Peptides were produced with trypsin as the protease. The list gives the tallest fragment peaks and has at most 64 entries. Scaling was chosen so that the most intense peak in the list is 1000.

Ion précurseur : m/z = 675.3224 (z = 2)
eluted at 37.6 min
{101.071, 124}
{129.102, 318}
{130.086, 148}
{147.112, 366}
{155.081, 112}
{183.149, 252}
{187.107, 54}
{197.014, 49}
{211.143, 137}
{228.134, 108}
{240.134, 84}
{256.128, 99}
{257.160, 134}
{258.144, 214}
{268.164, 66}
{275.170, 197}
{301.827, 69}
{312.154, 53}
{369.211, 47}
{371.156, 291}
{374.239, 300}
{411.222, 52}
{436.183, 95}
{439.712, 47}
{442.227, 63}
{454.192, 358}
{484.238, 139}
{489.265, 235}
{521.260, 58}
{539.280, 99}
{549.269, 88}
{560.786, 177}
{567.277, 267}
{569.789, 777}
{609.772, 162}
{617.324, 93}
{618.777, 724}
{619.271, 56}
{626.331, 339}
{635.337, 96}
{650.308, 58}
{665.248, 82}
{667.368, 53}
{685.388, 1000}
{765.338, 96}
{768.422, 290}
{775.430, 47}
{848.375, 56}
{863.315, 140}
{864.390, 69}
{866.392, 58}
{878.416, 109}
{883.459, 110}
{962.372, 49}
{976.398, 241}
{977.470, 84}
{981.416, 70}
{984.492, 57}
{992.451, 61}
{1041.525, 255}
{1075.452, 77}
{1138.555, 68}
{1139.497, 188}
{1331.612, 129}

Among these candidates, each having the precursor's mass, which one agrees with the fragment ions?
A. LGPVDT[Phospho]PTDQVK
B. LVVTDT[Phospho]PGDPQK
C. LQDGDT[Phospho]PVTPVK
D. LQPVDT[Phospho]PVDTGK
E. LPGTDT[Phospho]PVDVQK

E.

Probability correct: 0.99
Labelled peaks: 147.112 y1, 275.170 y2, 374.239 y3, 489.265 y4, 685.388 y6, 866.392 y7, 981.416 y8, 1139.497 y10, 618.777 y11^2+, 211.143 b2, 268.164 b3, 369.211 b4, 484.238 b5, 665.248 b6, 976.398 b9, 1075.452 b10, 129.102 y1-H2O, 130.086 y1-NH3, 257.160 y2-H2O, 258.144 y2-NH3, 667.368 y6-H2O, 768.422 y7-H3PO4, 883.459 y8-H3PO4, 442.227 y8-H3PO4^2+, 984.492 y9-H3PO4, 1041.525 y10-H3PO4, 521.260 y10-H3PO4^2+, 1138.555 y11-H3PO4, 569.789 y11-H3PO4^2+, 609.772 y11-H2O^2+, 567.277 b6-H3PO4, 878.416 b9-H3PO4, 183.149 a2, 626.331 p-H3PO4^2+, 155.081 int(PG), 228.134 int(VQ), 256.128 int(PGT), 312.154 int(PVD), 371.156 int(PGTD), 411.222 int(PVDV), 539.280 int(PVDVQ), 101.071 immonium Q